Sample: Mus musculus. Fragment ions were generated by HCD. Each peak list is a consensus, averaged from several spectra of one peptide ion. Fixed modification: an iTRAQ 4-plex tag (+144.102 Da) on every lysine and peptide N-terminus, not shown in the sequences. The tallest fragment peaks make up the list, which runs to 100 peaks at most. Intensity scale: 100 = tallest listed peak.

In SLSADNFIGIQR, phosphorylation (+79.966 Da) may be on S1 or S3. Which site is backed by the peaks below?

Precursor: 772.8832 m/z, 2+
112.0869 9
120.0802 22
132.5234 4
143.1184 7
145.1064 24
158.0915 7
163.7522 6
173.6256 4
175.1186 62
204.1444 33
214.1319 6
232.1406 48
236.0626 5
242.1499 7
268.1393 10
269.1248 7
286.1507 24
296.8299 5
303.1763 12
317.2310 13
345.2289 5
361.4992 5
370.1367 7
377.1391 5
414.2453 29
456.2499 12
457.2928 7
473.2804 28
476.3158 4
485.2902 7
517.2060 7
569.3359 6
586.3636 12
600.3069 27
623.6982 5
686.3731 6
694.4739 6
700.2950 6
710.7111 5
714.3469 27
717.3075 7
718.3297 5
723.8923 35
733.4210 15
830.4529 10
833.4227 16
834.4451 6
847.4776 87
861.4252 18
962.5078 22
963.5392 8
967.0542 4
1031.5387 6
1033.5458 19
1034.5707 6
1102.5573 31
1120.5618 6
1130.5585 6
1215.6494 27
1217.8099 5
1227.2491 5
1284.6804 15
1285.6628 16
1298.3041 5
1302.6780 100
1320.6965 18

There is a fit between b1 at 232.1406 and b2 at 345.2289 and S3, and none between b1 at 232.1406 and b2 at 345.2289 and S1. S3 carries the modification: SLS(+79.97)ADNFIGIQR.

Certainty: 99%
Assigned peaks: 112.0869 [R-NH3 immonium], 120.0802 [F immonium], 145.1064 [cleaved tag], 158.0915 [y1-NH3], 175.1186 [y1], 204.1444 [a1], 232.1406 [b1], 242.1499 [int IQ], 286.1507 [y2-NH3], 303.1763 [y2], 317.2310 [a2], 345.2289 [b2], 377.1391 [int DNF], 414.2453 [b3-H3PO4], 456.2499 [y4-NH3], 473.2804 [y4], 485.2902 [b4-H3PO4], 569.3359 [y5-NH3], 586.3636 [y5], 600.3069 [b5-H3PO4], 714.3469 [b6-H3PO4], 723.8923 [precursor-H3PO4^2], 733.4210 [y6], 830.4529 [y7-NH3], 847.4776 [y7], 861.4252 [b7-H3PO4], 962.5078 [y8], 1031.5387 [b9-H3PO4], 1033.5458 [y9], 1102.5573 [y10-H3PO4], 1215.6494 [y11-H3PO4]